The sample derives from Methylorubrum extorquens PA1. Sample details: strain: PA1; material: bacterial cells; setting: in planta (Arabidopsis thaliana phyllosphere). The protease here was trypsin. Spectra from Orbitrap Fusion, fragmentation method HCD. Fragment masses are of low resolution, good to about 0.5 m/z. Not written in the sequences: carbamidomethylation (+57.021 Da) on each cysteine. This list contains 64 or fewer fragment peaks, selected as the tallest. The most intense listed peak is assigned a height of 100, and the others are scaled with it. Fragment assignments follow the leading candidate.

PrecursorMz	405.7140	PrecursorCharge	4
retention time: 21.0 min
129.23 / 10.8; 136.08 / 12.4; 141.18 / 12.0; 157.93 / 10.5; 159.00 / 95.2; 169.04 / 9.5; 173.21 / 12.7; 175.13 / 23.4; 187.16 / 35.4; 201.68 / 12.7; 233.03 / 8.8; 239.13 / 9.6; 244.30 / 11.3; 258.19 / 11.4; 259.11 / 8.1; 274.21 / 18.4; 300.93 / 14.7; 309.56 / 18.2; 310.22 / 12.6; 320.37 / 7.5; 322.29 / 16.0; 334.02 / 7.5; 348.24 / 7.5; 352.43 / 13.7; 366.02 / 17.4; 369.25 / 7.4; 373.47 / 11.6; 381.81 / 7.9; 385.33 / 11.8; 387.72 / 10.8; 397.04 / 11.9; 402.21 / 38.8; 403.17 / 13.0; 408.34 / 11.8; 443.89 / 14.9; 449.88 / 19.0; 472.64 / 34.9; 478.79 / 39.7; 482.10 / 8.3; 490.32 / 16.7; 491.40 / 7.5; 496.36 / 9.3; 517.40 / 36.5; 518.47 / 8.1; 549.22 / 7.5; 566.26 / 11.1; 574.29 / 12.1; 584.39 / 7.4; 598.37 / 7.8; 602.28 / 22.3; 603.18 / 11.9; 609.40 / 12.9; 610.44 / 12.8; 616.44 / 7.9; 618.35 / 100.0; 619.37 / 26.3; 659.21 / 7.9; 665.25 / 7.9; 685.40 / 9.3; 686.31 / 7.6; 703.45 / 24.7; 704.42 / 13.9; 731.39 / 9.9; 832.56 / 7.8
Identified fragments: 175.13 (y1 +R) | 274.21 (y2 +V) | 517.40 (y4 +DK) | 618.35 (y5 +T) | 731.39 (y6 +I) | 832.56 (y7 +T) | 478.79 (y12+++) | 187.16 (b2 +DA) | 402.21 (b4 +SQ) | 659.21 (b6 +RT) | 385.33 (y3-NH3) | 159.00 (a2) | 201.68 (y3++ or b4++) | 449.88 (y11+++ or b12+++) | 403.17 (b4 isotope) | 518.47 (y4 isotope) | 619.37 (y5 isotope)
Peptide call: DASQRTETITDKVR (confident, 99%)
Modified residues: none | Theoretical neutral mass: 1618.8275 Da | Matched intensity: 47% | Precursor neutral mass: 1618.827 Da